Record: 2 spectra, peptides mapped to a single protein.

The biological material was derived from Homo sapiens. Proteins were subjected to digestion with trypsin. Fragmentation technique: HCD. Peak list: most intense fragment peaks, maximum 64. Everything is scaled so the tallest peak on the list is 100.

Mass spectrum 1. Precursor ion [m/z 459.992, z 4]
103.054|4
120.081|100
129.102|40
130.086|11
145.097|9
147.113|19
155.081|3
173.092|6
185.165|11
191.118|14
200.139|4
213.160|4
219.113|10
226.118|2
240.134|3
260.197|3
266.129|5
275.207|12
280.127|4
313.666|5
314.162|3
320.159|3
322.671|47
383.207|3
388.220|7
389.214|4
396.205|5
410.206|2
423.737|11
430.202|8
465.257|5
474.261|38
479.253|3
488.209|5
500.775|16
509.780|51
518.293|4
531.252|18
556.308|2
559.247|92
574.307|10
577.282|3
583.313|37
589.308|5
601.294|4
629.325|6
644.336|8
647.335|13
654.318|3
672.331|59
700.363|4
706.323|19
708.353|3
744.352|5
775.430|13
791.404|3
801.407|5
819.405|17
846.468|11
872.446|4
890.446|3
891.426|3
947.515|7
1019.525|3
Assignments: 147.11 = y1 +K; 275.21 = y2 +K; 518.29 = y4 +NE; 647.34 = y5 +E; 775.43 = y6 +K; 388.22 = y6^2+; 846.47 = y7 +A; 423.74 = y7^2+; 947.52 = y8 +T; 474.26 = y8^2+; 509.78 = y9^2+ +A; 583.31 = y10^2+ +F; 389.21 = y10^3+; 589.31 = y15^3+; 430.20 = b4; 559.25 = b5 +E; 280.13 = b5^2+; 672.33 = b6 +I; 819.41 = b7 +F; 410.21 = b7^2+; 129.10 = y1-H2O; 130.09 = y1-NH3; 629.33 = y5-H2O; 465.26 = y8-H2O^2+; 500.78 = y9-H2O^2+; 574.31 = y10-H2O^2+; 654.32 = b6-H2O; 708.35 = b13-H2O^2+; 531.25 = a5; 644.34 = a6; 791.40 = a7; 145.10 = internal-AT-CO; 155.08 = internal-AT-H2O; 173.09 = internal-AT; 191.12 = internal-FA-CO; 200.14 = internal-AK; 219.11 = internal-FA; 320.16 = internal-FAT; 488.21 = internal-SRDE; 120.08 = imm F
Top hit: ASRDEIFATAKENEKK (99%)

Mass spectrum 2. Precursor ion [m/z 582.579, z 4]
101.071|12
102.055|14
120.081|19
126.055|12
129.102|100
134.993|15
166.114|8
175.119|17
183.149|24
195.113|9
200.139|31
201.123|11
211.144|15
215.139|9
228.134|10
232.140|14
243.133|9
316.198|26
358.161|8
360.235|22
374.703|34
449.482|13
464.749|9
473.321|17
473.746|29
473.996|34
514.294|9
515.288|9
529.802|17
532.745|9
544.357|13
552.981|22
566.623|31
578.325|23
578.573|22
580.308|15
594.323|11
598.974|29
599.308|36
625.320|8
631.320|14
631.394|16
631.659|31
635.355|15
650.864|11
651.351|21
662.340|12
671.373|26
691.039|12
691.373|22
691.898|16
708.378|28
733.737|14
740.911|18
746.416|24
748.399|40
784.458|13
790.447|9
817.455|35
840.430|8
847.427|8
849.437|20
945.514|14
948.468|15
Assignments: 175.12 = y1 +R; 232.14 = y2 +G; 360.24 = y3 +K; 473.32 = y4 +I; 544.36 = y5 +A; 631.39 = y6 +S; 316.20 = y6^2+; 746.42 = y7 +D; 817.46 = y8 +A; 945.51 = y9 +Q; 529.80 = y10^2+ +L; 594.32 = y11^2+ +E; 650.86 = y12^2+ +L; 708.38 = y13^2+ +D; 515.29 = y14^3+ +K; 552.98 = y15^3+ +L; 691.04 = y19^3+; 733.74 = y20^3+ +K; 129.10 = b2^2+ +KK; 671.37 = b6; 784.46 = b7 +L; 514.29 = b9^2+ +KD; 635.36 = b11^2+ +LE; 691.90 = b12^2+ +L; 464.75 = y9-NH3^2+; 578.33 = p-NH3^4+; 215.14 = internal-LE-CO; 243.13 = internal-LE; 358.16 = internal-DLE; 101.07 = imm Q; 102.06 = imm E; 578.57 = p-NH3^4+ isotope; 691.37 = y19^3+ isotope
Top hit: KKLEGDLKDLELQADSAIKGR (99%)

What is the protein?
Myosin-11 (MYH11, P35749).